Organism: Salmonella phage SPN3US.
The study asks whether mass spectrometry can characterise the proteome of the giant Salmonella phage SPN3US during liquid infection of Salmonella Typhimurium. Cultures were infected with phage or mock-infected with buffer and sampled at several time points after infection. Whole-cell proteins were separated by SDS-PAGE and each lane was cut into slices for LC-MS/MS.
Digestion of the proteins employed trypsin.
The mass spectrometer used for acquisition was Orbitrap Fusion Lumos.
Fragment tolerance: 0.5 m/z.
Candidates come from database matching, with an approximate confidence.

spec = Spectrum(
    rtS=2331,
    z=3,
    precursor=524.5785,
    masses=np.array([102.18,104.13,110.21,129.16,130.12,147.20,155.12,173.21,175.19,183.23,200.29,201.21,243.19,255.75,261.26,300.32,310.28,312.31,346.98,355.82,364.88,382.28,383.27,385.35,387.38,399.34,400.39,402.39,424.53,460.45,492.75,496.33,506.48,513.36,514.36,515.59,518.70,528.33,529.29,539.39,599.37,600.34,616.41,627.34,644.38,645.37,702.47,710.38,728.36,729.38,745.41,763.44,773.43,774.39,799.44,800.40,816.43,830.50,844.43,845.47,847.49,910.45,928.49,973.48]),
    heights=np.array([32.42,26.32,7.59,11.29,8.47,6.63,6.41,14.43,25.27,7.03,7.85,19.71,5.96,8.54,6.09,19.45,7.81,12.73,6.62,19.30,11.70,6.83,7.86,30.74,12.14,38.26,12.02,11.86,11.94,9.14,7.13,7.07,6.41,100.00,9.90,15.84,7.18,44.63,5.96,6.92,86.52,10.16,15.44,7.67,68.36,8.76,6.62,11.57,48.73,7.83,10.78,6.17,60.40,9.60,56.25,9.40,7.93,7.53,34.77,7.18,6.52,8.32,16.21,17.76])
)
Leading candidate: RIDQMEAEAESHR, almost certain, 99%
Mods: none
Chemical formula: C62H102N22O24S
Cleavages seen: 10 of 12
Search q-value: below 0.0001
Residues whose order the peaks leave open: R1-D3
Interpreted peaks:
175.19,y1+
312.31,y2+
399.34,y3+
200.29,y3++
528.33,y4+
599.37,y5+
300.32,y5++
728.36,y6+
364.88,y6++
799.44,y7+
928.49,y8+
385.35,b3+
513.36,b4+
644.38,b5+
773.43,b6+
387.38,b6++
844.43,b7+
973.48,b8+
382.28,y3-NH3+
710.38,y6-H2O+
355.82,y6-H2O++
910.45,y8-H2O+
496.33,b4-NH3+
627.34,b5-NH3+
129.16,a1+
616.41,a5+
518.70,precursor-H2O+++
104.13,imm. M
110.21,imm. H
514.36,b4+ iso1
529.29,y4+ iso1
600.34,y5+ iso1
645.37,b5+ iso1
729.38,y6+ iso1
774.39,b6+ iso1
800.40,y7+ iso1
845.47,b7+ iso1